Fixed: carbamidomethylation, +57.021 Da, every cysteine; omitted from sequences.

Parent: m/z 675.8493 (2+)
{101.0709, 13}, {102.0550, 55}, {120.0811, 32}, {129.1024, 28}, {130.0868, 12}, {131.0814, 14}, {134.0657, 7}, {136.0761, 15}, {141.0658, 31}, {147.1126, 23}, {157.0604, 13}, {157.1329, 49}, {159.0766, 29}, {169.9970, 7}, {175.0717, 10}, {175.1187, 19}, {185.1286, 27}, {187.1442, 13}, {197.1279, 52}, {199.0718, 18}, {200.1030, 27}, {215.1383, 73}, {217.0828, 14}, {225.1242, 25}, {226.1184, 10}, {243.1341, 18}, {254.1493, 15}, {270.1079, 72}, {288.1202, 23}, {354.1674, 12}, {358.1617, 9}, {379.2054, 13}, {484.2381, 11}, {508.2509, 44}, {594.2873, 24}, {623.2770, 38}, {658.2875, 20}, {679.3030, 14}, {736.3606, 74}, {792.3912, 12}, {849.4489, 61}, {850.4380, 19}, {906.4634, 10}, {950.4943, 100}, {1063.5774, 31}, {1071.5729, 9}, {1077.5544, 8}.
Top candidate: ASELTIIDEFGR
ID confidence: 0.99
Formula: C59H95N15O21; Calculated monoisotopic mass: 1349.6827 Da; Precursor mass error: +1.0 ppm; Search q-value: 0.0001; Precursor neutral mass: 1349.684 Da; Residues whose order the peaks leave open: A1-S2, F10-G11
Annotated peaks:
- 102.06: imm. E
- 120.08: imm. F
- 131.08: a2
- 141.07: b2-H2O
- 159.08: b2
- 175.12: y1
- 187.14: int LT-CO
- 197.13: int LT-H2O
- 199.07: int SE-H2O
- 215.14: int LT
- 217.08: int SE
- 225.12: int EL-H2O
- 243.13: int EL
- 270.11: b3-H2O
- 288.12: b3
- 358.16: int IDE
- 379.21: y3
- 484.24: b5-H2O
- 508.25: y4
- 623.28: y5
- 736.36: y6
- 849.45: y7
- 950.49: y8
- 1063.58: y9

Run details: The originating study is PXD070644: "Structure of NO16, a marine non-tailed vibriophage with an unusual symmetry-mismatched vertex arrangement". Species in the dataset: Vibrio anguillarum and Elsinorevirus NO16. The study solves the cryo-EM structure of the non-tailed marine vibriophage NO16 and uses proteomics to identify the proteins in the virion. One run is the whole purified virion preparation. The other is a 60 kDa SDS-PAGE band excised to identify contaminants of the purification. Sample details: material: SDS-PAGE gel band (60 kDa) of purified phage preparation; extract: in-gel trypsin digestion. Digestion was done with trypsin. Fragmentation: HCD; instrument: Orbitrap Exploris 240.